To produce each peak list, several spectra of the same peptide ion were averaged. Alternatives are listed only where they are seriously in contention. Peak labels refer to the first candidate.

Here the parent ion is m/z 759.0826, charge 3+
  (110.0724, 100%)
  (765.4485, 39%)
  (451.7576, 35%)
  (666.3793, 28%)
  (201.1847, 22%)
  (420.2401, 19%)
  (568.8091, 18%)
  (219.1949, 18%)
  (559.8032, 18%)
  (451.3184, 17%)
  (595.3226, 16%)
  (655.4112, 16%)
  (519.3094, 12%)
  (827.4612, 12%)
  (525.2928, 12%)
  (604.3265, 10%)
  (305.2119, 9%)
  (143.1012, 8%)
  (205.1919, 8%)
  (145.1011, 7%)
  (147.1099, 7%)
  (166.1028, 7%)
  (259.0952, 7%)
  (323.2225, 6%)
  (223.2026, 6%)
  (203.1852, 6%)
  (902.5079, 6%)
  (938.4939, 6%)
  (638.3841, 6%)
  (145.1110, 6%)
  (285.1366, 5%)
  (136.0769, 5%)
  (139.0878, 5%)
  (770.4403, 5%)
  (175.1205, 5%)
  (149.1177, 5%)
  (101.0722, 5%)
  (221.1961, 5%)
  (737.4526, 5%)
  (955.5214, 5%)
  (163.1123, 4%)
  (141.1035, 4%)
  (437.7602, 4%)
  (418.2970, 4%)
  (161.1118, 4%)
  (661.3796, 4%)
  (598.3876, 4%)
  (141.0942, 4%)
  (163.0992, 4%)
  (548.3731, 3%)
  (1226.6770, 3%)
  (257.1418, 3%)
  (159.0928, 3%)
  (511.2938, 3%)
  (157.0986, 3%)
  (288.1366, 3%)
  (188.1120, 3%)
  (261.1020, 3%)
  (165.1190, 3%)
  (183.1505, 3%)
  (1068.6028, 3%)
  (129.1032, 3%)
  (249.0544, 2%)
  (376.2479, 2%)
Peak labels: y1 = 451.32; y2 = 598.39; y3 = 655.41; y4 = 770.44; y5 = 827.46; y6 = 955.52; y7 = 1068.60; y9 = 1226.68; b1 = 420.24; b2 = 519.31; b3 = 666.38; b4 = 765.45; b5 = 902.51; b5^2 = 451.76; b6^2 = 525.29; b7^2 = 568.81; b8^2 = 604.33; y6-17 = 938.49; b7-18^2 = 559.80; b8-18^2 = 595.32; a3 = 638.38; a4 = 737.45; int. HF-28 = 257.14; int. HF = 285.14; imm Q = 101.07; imm H = 110.07; cleaved tag = 305.21
Candidate peptides:
#1 (+304.21)-DVFVHFSAIQGN(+0.98)GFK(+304.21) (99%)
PTMs: an iTRAQ 8-plex tag on the N-terminus, deamidation on N12 and an iTRAQ 8-plex tag on K15 | Share of listed intensity explained: 68% | Bond coverage: 14 of 14 | Protein match: Cold shock-like protein CspC (cspC, P0A9Y6) | Location: 28-42 | Order taken from the database: none

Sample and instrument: The sample was sourced from Escherichia coli. Which fragmentation method? HCD.